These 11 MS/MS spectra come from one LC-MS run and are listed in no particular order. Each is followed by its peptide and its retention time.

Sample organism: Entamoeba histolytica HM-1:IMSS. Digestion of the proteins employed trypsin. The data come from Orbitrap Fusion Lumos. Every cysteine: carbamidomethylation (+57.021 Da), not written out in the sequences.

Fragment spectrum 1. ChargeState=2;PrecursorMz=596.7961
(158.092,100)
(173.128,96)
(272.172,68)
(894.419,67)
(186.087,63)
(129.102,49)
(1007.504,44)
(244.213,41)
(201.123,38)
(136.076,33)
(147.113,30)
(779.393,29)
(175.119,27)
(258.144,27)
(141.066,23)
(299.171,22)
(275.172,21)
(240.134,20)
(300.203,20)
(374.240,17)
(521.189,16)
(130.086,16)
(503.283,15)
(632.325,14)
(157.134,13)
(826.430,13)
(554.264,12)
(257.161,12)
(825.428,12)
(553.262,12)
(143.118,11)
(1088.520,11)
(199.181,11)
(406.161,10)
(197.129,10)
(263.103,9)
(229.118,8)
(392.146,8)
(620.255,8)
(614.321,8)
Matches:
1. NALDFEEVQK | near certain
What each peak is:
(158.092,100) (a2)
(173.128,96) (unknown)
(272.172,68) (unknown)
(894.419,67) (y7)
(186.087,63) (b2)
(129.102,49) (y1-H2O)
(1007.504,44) (y8)
(244.213,41) (unknown)
(201.123,38) (internal LD-CO)
(136.076,33) (unknown)
(147.113,30) (y1)
(779.393,29) (y6)
(175.119,27) (unknown)
(258.144,27) (y2-NH3)
(141.066,23) (unknown)
(299.171,22) (b3)
(275.172,21) (y2)
(240.134,20) (unknown)
(300.203,20) (unknown)
(374.240,17) (y3)
(521.189,16) (internal DFEE)
(130.086,16) (y1-NH3)
(503.283,15) (y4)
(632.325,14) (y5)
(157.134,13) (unknown)
(826.430,13) (unknown)
(554.264,12) (unknown)
(257.161,12) (y2-H2O)
(825.428,12) (unknown)
(553.262,12) (unknown)
(143.118,11) (unknown)
(1088.520,11) (unknown)
(199.181,11) (unknown)
(406.161,10) (internal FEE)
(197.129,10) (unknown)
(263.103,9) (internal DF)
(229.118,8) (internal LD)
(392.146,8) (internal DFE)
(620.255,8) (unknown)
(614.321,8) (unknown)
RT (min): 52.3

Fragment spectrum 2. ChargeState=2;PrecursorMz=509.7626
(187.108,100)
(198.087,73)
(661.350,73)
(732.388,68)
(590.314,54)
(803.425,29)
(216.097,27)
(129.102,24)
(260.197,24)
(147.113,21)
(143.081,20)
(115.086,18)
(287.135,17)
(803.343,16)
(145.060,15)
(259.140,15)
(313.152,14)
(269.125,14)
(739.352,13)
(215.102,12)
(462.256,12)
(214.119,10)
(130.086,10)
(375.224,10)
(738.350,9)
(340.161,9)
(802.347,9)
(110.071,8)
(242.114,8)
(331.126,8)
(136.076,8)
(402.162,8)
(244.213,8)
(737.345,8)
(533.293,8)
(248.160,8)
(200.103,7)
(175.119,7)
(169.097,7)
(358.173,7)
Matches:
1. GSAAAAGASDLK | near certain
What each peak is:
(187.108,100) (unknown)
(198.087,73) (b3-H2O)
(661.350,73) (y7)
(732.388,68) (y8)
(590.314,54) (y6)
(803.425,29) (y9)
(216.097,27) (b3)
(129.102,24) (y1-H2O)
(260.197,24) (y2)
(147.113,21) (y1)
(143.081,20) (internal AA)
(115.086,18) (internal AA-CO)
(287.135,17) (b4)
(803.343,16) (unknown)
(145.060,15) (b2)
(259.140,15) (a4)
(313.152,14) (unknown)
(269.125,14) (b4-H2O)
(739.352,13) (unknown)
(215.102,12) (unknown)
(462.256,12) (y4)
(214.119,10) (internal AAA)
(130.086,10) (y1-NH3)
(375.224,10) (y3)
(738.350,9) (unknown)
(340.161,9) (b5-H2O)
(802.347,9) (unknown)
(110.071,8) (unknown)
(242.114,8) (unknown)
(331.126,8) (internal GASD)
(136.076,8) (unknown)
(402.162,8) (unknown)
(244.213,8) (unknown)
(737.345,8) (unknown)
(533.293,8) (y5)
(248.160,8) (unknown)
(200.103,7) (internal AAG)
(175.119,7) (unknown)
(169.097,7) (unknown)
(358.173,7) (b5)
RT (min): 26.1

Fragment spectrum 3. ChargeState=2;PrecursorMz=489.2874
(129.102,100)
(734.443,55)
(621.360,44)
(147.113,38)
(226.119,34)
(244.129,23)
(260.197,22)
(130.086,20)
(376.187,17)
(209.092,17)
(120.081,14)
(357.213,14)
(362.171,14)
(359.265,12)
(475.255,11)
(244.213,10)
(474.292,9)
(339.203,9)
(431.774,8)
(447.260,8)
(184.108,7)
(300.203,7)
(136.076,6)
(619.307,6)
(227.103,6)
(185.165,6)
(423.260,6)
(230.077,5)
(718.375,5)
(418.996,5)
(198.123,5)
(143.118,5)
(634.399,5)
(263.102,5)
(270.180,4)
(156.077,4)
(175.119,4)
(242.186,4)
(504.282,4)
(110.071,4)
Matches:
1. DKIFDVLK | near certain
What each peak is:
(129.102,100) (y1-H2O)
(734.443,55) (y6)
(621.360,44) (y5)
(147.113,38) (y1)
(226.119,34) (b2-H2O)
(244.129,23) (b2)
(260.197,22) (y2)
(130.086,20) (y1-NH3)
(376.187,17) (internal IFD)
(209.092,17) (unknown)
(120.081,14) (imm. F)
(357.213,14) (b3)
(362.171,14) (internal FDV)
(359.265,12) (y3)
(475.255,11) (internal IFDV)
(244.213,10) (unknown)
(474.292,9) (y4)
(339.203,9) (b3-H2O)
(431.774,8) (y7++)
(447.260,8) (unknown)
(184.108,7) (unknown)
(300.203,7) (unknown)
(136.076,6) (unknown)
(619.307,6) (b5)
(227.103,6) (b2-NH3)
(185.165,6) (unknown)
(423.260,6) (y7-NH3++)
(230.077,5) (unknown)
(718.375,5) (b6)
(418.996,5) (unknown)
(198.123,5) (unknown)
(143.118,5) (unknown)
(634.399,5) (unknown)
(263.102,5) (internal FD)
(270.180,4) (unknown)
(156.077,4) (unknown)
(175.119,4) (unknown)
(242.186,4) (y2-H2O)
(504.282,4) (b4)
(110.071,4) (unknown)
RT (min): 58.8

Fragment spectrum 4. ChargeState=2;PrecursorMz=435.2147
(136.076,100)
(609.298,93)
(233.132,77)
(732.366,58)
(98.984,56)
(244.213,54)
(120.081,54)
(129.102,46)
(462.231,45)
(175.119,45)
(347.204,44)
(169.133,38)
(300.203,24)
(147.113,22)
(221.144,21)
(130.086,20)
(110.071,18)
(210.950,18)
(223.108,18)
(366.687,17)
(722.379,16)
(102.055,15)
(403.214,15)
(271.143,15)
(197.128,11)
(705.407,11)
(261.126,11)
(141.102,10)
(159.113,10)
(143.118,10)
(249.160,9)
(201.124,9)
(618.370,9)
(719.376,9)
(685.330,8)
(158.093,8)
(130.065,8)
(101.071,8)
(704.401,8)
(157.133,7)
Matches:
1. M[Oxidation]LFDTAR | near certain
What each peak is:
(136.076,100) (unknown)
(609.298,93) (y5)
(233.132,77) (a2)
(732.366,58) (unknown)
(98.984,56) (unknown)
(244.213,54) (unknown)
(120.081,54) (imm. F)
(129.102,46) (unknown)
(462.231,45) (y4)
(175.119,45) (y1)
(347.204,44) (y3)
(169.133,38) (unknown)
(300.203,24) (unknown)
(147.113,22) (unknown)
(221.144,21) (unknown)
(130.086,20) (unknown)
(110.071,18) (unknown)
(210.950,18) (unknown)
(223.108,18) (y4-NH3++)
(366.687,17) (unknown)
(722.379,16) (y6)
(102.055,15) (unknown)
(403.214,15) (prec-CH4SO++)
(271.143,15) (unknown)
(197.128,11) (b2-CH4SO)
(705.407,11) (unknown)
(261.126,11) (b2)
(141.102,10) (unknown)
(159.113,10) (unknown)
(143.118,10) (unknown)
(249.160,9) (unknown)
(201.124,9) (unknown)
(618.370,9) (unknown)
(719.376,9) (unknown)
(685.330,8) (unknown)
(158.093,8) (y1-NH3)
(130.065,8) (unknown)
(101.071,8) (unknown)
(704.401,8) (unknown)
(157.133,7) (unknown)
RT (min): 41.3

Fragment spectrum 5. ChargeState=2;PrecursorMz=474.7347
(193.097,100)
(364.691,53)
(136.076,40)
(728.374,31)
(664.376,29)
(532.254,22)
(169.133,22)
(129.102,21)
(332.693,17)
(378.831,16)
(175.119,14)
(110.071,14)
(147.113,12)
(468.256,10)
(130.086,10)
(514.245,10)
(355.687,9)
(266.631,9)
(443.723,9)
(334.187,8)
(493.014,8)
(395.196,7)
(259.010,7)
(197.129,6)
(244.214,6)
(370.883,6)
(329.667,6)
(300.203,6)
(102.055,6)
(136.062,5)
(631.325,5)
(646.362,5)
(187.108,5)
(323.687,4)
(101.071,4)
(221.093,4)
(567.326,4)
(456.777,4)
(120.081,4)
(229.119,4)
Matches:
1. GYPVHTM[Oxidation]K | near certain
What each peak is:
(193.097,100) (a2)
(364.691,53) (y6++)
(136.076,40) (imm. Y)
(728.374,31) (y6)
(664.376,29) (y6-CH4SO)
(532.254,22) (y4)
(169.133,22) (internal PV-CO)
(129.102,21) (y1-H2O)
(332.693,17) (y6-CH4SO++)
(378.831,16) (unknown)
(175.119,14) (unknown)
(110.071,14) (imm. H)
(147.113,12) (y1)
(468.256,10) (y4-CH4SO)
(130.086,10) (y1-NH3)
(514.245,10) (y4-H2O)
(355.687,9) (y6-H2O++)
(266.631,9) (y4++)
(443.723,9) (unknown)
(334.187,8) (internal PVH)
(493.014,8) (unknown)
(395.196,7) (y3)
(259.010,7) (unknown)
(197.129,6) (internal PV)
(244.214,6) (unknown)
(370.883,6) (unknown)
(329.667,6) (unknown)
(300.203,6) (unknown)
(102.055,6) (unknown)
(136.062,5) (unknown)
(631.325,5) (y5)
(646.362,5) (unknown)
(187.108,5) (unknown)
(323.687,4) (unknown)
(101.071,4) (unknown)
(221.093,4) (b2)
(567.326,4) (y5-CH4SO)
(456.777,4) (unknown)
(120.081,4) (unknown)
(229.119,4) (unknown)
RT (min): 19.2

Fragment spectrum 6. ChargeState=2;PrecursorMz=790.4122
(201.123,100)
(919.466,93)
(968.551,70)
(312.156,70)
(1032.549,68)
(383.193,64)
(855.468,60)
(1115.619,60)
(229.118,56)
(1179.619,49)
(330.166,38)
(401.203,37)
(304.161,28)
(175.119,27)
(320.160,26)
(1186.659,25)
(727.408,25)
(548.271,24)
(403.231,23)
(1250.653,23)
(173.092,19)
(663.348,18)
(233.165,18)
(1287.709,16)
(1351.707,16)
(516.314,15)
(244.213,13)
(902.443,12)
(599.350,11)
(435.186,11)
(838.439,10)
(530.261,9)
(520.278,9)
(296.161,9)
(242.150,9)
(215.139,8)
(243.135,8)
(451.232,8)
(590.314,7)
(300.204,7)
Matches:
1. DITAFIQQM[Oxidation]LVER | near certain
What each peak is:
(201.123,100) (a2)
(919.466,93) (y7)
(968.551,70) (y8-CH4SO)
(312.156,70) (b3-H2O)
(1032.549,68) (y8)
(383.193,64) (b4-H2O)
(855.468,60) (y7-CH4SO)
(1115.619,60) (y9-CH4SO)
(229.118,56) (b2)
(1179.619,49) (y9)
(330.166,38) (b3)
(401.203,37) (b4)
(304.161,28) (y2)
(175.119,27) (y1)
(320.160,26) (internal TAF)
(1186.659,25) (y10-CH4SO)
(727.408,25) (y6-CH4SO)
(548.271,24) (b5)
(403.231,23) (y3)
(1250.653,23) (y10)
(173.092,19) (internal TA)
(663.348,18) (y5)
(233.165,18) (unknown)
(1287.709,16) (y11-CH4SO)
(1351.707,16) (y11)
(516.314,15) (y4)
(244.213,13) (unknown)
(902.443,12) (y7-NH3)
(599.350,11) (y5-CH4SO)
(435.186,11) (unknown)
(838.439,10) (unknown)
(530.261,9) (b5-H2O)
(520.278,9) (a5)
(296.161,9) (unknown)
(242.150,9) (internal IQ)
(215.139,8) (internal IT)
(243.135,8) (unknown)
(451.232,8) (y7-H2O++)
(590.314,7) (y9++)
(300.204,7) (unknown)
RT (min): 80.5

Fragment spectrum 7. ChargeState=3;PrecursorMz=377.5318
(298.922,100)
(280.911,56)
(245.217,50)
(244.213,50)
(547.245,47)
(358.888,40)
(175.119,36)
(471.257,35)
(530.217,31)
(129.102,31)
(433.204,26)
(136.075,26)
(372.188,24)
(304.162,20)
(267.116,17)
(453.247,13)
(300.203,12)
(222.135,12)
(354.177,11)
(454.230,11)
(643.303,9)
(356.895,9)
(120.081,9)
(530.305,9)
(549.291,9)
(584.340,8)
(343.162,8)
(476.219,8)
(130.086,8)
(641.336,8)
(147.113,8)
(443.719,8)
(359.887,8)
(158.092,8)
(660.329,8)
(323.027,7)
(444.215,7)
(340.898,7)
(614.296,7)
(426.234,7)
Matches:
1. KNEVLNEER | near certain
What each peak is:
(298.922,100) (unknown)
(280.911,56) (unknown)
(245.217,50) (unknown)
(244.213,50) (unknown)
(547.245,47) (y4)
(358.888,40) (unknown)
(175.119,36) (y1)
(471.257,35) (b4)
(530.217,31) (y4-NH3)
(129.102,31) (unknown)
(433.204,26) (y3)
(136.075,26) (unknown)
(372.188,24) (b3)
(304.162,20) (y2)
(267.116,17) (unknown)
(453.247,13) (b4-H2O)
(300.203,12) (unknown)
(222.135,12) (unknown)
(354.177,11) (b3-H2O)
(454.230,11) (b4-NH3)
(643.303,9) (y5-NH3)
(356.895,9) (unknown)
(120.081,9) (unknown)
(530.305,9) (unknown)
(549.291,9) (unknown)
(584.340,8) (b5)
(343.162,8) (internal NEV)
(476.219,8) (unknown)
(130.086,8) (unknown)
(641.336,8) (unknown)
(147.113,8) (unknown)
(443.719,8) (unknown)
(359.887,8) (unknown)
(158.092,8) (y1-NH3)
(660.329,8) (y5)
(323.027,7) (unknown)
(444.215,7) (unknown)
(340.898,7) (unknown)
(614.296,7) (unknown)
(426.234,7) (unknown)
RT (min): 23.1

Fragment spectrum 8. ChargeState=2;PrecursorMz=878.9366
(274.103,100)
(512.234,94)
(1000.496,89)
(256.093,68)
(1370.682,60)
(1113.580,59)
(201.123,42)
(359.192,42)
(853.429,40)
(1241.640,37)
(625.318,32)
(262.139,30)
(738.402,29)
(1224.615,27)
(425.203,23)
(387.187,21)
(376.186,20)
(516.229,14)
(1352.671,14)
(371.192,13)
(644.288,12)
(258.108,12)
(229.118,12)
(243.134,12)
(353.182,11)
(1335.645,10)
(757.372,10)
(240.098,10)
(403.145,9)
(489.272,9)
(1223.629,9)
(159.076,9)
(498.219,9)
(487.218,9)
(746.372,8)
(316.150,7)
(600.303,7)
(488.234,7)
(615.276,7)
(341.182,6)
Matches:
1. ASDIEQLFDLISYDK | near certain
What each peak is:
(274.103,100) (b3)
(512.234,94) (y4)
(1000.496,89) (y8)
(256.093,68) (b3-H2O)
(1370.682,60) (y11)
(1113.580,59) (y9)
(201.123,42) (internal IS)
(359.192,42) (a4)
(853.429,40) (y7)
(1241.640,37) (y10)
(625.318,32) (y5)
(262.139,30) (y2)
(738.402,29) (y6)
(1224.615,27) (y10-NH3)
(425.203,23) (y3)
(387.187,21) (b4)
(376.186,20) (internal LFD)
(516.229,14) (b5)
(1352.671,14) (y11-H2O)
(371.192,13) (internal IEQ)
(644.288,12) (b6)
(258.108,12) (internal EQ)
(229.118,12) (internal DI)
(243.134,12) (internal IE)
(353.182,11) (internal IEQ-H2O)
(1335.645,10) (unknown)
(757.372,10) (b7)
(240.098,10) (internal EQ-H2O)
(403.145,9) (unknown)
(489.272,9) (internal LFDL)
(1223.629,9) (y10-H2O)
(159.076,9) (b2)
(498.219,9) (b5-H2O)
(487.218,9) (unknown)
(746.372,8) (unknown)
(316.150,7) (internal SDI)
(600.303,7) (unknown)
(488.234,7) (a5)
(615.276,7) (unknown)
(341.182,6) (unknown)
RT (min): 89.2

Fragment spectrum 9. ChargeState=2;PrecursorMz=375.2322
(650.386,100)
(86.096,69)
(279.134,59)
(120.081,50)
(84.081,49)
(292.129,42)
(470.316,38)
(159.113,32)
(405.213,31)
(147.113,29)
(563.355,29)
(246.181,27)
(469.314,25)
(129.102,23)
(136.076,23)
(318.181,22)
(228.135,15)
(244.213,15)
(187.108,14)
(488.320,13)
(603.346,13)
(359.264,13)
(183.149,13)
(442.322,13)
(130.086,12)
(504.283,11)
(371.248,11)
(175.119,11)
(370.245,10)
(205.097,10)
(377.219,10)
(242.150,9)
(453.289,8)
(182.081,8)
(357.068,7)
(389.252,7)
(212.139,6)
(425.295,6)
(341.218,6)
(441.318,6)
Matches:
1. VSGFLVK | near certain
What each peak is:
(650.386,100) (y6)
(86.096,69) (imm. L/I)
(279.134,59) (unknown)
(120.081,50) (imm. F)
(84.081,49) (imm. K-NH3)
(292.129,42) (internal SGF)
(470.316,38) (unknown)
(159.113,32) (a2)
(405.213,31) (internal SGFL)
(147.113,29) (y1)
(563.355,29) (y5)
(246.181,27) (y2)
(469.314,25) (unknown)
(129.102,23) (y1-H2O)
(136.076,23) (unknown)
(318.181,22) (internal GFL)
(228.135,15) (unknown)
(244.213,15) (unknown)
(187.108,14) (b2)
(488.320,13) (y4-H2O)
(603.346,13) (b6)
(359.264,13) (y3)
(183.149,13) (unknown)
(442.322,13) (unknown)
(130.086,12) (y1-NH3)
(504.283,11) (b5)
(371.248,11) (unknown)
(175.119,11) (unknown)
(370.245,10) (unknown)
(205.097,10) (internal GF)
(377.219,10) (unknown)
(242.150,9) (unknown)
(453.289,8) (unknown)
(182.081,8) (unknown)
(357.068,7) (unknown)
(389.252,7) (unknown)
(212.139,6) (unknown)
(425.295,6) (unknown)
(341.218,6) (unknown)
(441.318,6) (unknown)
RT (min): 47.6

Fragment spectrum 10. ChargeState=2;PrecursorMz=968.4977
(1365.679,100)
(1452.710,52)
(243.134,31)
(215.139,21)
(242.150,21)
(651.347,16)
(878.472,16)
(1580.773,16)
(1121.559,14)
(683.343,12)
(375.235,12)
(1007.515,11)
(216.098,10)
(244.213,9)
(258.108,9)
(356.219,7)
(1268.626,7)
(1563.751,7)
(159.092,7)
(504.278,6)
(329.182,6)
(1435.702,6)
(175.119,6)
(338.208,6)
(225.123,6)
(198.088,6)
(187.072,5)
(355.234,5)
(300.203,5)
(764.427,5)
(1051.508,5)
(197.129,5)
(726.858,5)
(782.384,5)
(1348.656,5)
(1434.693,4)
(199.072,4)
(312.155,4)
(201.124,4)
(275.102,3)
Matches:
1. ELLQSPFNENIFESIR | near certain
What each peak is:
(1365.679,100) (y11)
(1452.710,52) (y12)
(243.134,31) (b2)
(215.139,21) (a2)
(242.150,21) (internal LQ)
(651.347,16) (y5)
(878.472,16) (y7)
(1580.773,16) (y13)
(1121.559,14) (y9)
(683.343,12) (y11++)
(375.235,12) (y3)
(1007.515,11) (y8)
(216.098,10) (internal QS)
(244.213,9) (unknown)
(258.108,9) (unknown)
(356.219,7) (b3)
(1268.626,7) (y10)
(1563.751,7) (y13-NH3)
(159.092,7) (unknown)
(504.278,6) (y4)
(329.182,6) (internal LQS)
(1435.702,6) (y12-H2O M+1)
(175.119,6) (y1)
(338.208,6) (b3-H2O)
(225.123,6) (b2-H2O)
(198.088,6) (internal QS-H2O)
(187.072,5) (unknown)
(355.234,5) (internal LLQ)
(300.203,5) (unknown)
(764.427,5) (y6)
(1051.508,5) (unknown)
(197.129,5) (unknown)
(726.858,5) (y12++)
(782.384,5) (unknown)
(1348.656,5) (y11-NH3)
(1434.693,4) (y12-H2O)
(199.072,4) (unknown)
(312.155,4) (unknown)
(201.124,4) (internal SI)
(275.102,3) (unknown)
RT (min): 84.5

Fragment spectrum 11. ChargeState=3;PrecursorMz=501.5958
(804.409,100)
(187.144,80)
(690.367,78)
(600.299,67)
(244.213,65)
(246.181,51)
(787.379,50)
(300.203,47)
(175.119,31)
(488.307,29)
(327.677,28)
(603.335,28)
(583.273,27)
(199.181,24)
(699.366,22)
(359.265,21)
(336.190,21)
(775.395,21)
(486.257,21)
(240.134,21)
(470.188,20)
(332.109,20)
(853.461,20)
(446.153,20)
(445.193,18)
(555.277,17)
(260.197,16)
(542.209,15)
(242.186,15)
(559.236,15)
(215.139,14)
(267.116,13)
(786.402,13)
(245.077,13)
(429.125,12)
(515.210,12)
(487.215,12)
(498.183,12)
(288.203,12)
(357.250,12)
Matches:
1. IKEDNVNSDELVK | near certain
What each peak is:
(804.409,100) (y7)
(187.144,80) (unknown)
(690.367,78) (y6)
(600.299,67) (b5)
(244.213,65) (unknown)
(246.181,51) (y2)
(787.379,50) (y7-NH3)
(300.203,47) (unknown)
(175.119,31) (unknown)
(488.307,29) (y4)
(327.677,28) (unknown)
(603.335,28) (y5)
(583.273,27) (b5-NH3)
(199.181,24) (unknown)
(699.366,22) (b6)
(359.265,21) (y3)
(336.190,21) (unknown)
(775.395,21) (unknown)
(486.257,21) (b4)
(240.134,21) (unknown)
(470.188,20) (unknown)
(332.109,20) (internal SDE)
(853.461,20) (unknown)
(446.153,20) (internal NSDE)
(445.193,18) (internal SDEL)
(555.277,17) (unknown)
(260.197,16) (unknown)
(542.209,15) (unknown)
(242.186,15) (b2)
(559.236,15) (unknown)
(215.139,14) (unknown)
(267.116,13) (unknown)
(786.402,13) (y7-H2O)
(245.077,13) (internal ED)
(429.125,12) (unknown)
(515.210,12) (unknown)
(487.215,12) (internal KEDN)
(498.183,12) (unknown)
(288.203,12) (unknown)
(357.250,12) (unknown)
RT (min): 37.2